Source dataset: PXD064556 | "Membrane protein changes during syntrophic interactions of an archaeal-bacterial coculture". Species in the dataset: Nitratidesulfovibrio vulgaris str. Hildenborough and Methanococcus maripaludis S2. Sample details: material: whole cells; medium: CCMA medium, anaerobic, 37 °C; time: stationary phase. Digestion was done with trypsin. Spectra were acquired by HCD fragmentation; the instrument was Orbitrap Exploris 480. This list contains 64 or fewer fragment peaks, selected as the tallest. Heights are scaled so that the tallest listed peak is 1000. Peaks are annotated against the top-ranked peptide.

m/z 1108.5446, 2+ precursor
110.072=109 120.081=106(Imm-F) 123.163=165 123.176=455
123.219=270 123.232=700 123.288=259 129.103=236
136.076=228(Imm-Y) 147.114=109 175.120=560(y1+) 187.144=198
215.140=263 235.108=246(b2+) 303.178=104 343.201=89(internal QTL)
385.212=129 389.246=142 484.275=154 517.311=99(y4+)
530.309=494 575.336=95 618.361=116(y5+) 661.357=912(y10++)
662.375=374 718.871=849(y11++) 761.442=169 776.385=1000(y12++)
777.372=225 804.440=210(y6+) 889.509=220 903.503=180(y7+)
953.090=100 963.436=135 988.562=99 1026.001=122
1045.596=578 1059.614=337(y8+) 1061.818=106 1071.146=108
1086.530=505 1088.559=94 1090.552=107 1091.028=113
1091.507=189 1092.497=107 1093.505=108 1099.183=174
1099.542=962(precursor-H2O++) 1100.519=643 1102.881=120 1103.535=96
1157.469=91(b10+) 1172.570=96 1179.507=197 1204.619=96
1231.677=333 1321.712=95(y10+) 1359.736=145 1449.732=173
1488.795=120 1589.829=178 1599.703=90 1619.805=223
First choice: YALTTDDDFDRVWTQTLR
Assignment confidence: 99%
Modified residues: none
Molecular formula: C98H146N26O33
Mass error: +9.1 ppm
Intensity explained: 38%
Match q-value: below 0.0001
Protein match: Transferase (DVU_0348, Q72F66)
Measured neutral mass: 2215.075 Da
Order not shown by the fragments: Y1-A2, L3-D6, F9-D10, Q15-L17
Probable co-eluting peptide: TLLDGQTEQWGVQVSSVELK (2+, m/z 1109.08): y1+ 147.114, b2+ 215.140, y6+ 662.375, y7+ 761.442, y8+ 889.509, y10+ 1045.596, b10+ 1172.570, y11+ 1231.677, y12+ 1359.736, y14+ 1589.829